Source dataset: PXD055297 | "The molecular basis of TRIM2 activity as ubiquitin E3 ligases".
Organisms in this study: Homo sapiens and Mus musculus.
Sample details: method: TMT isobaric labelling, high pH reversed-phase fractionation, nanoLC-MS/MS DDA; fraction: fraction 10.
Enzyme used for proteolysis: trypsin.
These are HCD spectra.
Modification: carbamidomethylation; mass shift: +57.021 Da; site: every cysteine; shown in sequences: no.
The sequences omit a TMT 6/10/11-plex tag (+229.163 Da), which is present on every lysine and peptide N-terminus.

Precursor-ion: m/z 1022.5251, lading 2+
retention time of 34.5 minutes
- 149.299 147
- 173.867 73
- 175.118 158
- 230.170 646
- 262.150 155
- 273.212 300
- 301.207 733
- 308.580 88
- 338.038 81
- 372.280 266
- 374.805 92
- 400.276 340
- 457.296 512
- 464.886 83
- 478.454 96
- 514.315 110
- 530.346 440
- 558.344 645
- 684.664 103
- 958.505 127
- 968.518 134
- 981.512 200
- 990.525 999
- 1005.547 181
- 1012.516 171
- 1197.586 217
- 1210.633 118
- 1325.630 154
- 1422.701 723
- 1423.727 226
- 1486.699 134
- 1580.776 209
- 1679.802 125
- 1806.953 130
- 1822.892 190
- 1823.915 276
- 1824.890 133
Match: AVGTPGANAGGAGPGISAM(ox)SR
Conf.: very likely, 90%
Modified residues: oxidation on M19 | Chemical formula: C81[13C]4H143N26[15N]O29S | Monoisotopic mass: 2043.0370 Da | Precursor error: -0.7 ppm | Protein: Protein PRRC2A (Prrc2a, Q7TSC1) | Location: 1346-1366 | Species: Mus musculus | Precursor neutral mass: 2043.036 Da | Residues whose order the peaks leave open: P5-G13, P14-M19
Fragment assignments:
- 149.299 147 ?
- 173.867 73 ?
- 175.118 158 y1
- 230.170 646 cleaved tag
- 262.150 155 y2
- 273.212 300 a1
- 301.207 733 b1
- 308.580 88 ?
- 338.038 81 ?
- 372.280 266 a2
- 374.805 92 ?
- 400.276 340 b2
- 457.296 512 b3
- 464.886 83 ?
- 478.454 96 ?
- 514.315 110 ?
- 530.346 440 a4
- 558.344 645 b4
- 684.664 103 ?
- 958.505 127 ?
- 968.518 134 ?
- 981.512 200 ?
- 990.525 999 precursor-CH4SO++
- 1005.547 181 ?
- 1012.516 171 y12-CH4SO
- 1197.586 217 y14-CH4SO
- 1210.633 118 b13
- 1325.630 154 ?
- 1422.701 723 y17-CH4SO
- 1423.727 226 ?
- 1486.699 134 y17
- 1580.776 209 y19-CH4SO
- 1679.802 125 ?
- 1806.953 130 ?
- 1822.892 190 ?
- 1823.915 276 ?
- 1824.890 133 ?